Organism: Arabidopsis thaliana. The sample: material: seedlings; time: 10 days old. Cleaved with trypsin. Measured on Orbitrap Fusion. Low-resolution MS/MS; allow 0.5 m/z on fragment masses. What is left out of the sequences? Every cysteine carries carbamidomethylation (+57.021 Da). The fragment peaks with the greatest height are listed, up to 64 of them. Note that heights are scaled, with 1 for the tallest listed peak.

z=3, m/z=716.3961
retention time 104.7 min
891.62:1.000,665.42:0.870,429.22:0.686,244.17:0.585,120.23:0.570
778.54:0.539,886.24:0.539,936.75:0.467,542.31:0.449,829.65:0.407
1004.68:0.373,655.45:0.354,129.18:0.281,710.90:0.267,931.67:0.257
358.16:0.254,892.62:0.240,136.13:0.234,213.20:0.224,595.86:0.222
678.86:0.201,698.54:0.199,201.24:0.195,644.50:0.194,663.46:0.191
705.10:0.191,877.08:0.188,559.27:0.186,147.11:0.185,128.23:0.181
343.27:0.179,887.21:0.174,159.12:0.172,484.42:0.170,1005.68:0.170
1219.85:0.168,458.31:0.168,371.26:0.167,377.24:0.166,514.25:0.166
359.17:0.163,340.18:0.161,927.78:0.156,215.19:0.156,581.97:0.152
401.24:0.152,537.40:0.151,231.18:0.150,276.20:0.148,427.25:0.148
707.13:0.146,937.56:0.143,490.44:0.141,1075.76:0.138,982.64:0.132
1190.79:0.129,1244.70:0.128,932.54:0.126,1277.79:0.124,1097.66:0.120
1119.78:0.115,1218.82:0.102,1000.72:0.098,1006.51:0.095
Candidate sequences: {"GAFTLSTIHTLLTEAFTVPK": "99%"}
Mass error: -0.4 ppm | Backbone bonds with an ion: 8 of 19 | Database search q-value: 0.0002 | Measured neutral mass: 2146.166 Da
Matched peaks: y1 (147.11), y2 (244.17), y3 (343.27), y11 (1219.85), y15²⁺ (829.65), y16²⁺ (886.24), y17²⁺ (936.75), b2 (129.18), b3 (276.20), b4 (377.24), b5 (490.44), y4-NH3 (427.25), y6-H2O (644.50), y17-H2O²⁺ (927.78), y12²⁺ or b13²⁺ (678.86), immonium F (120.23)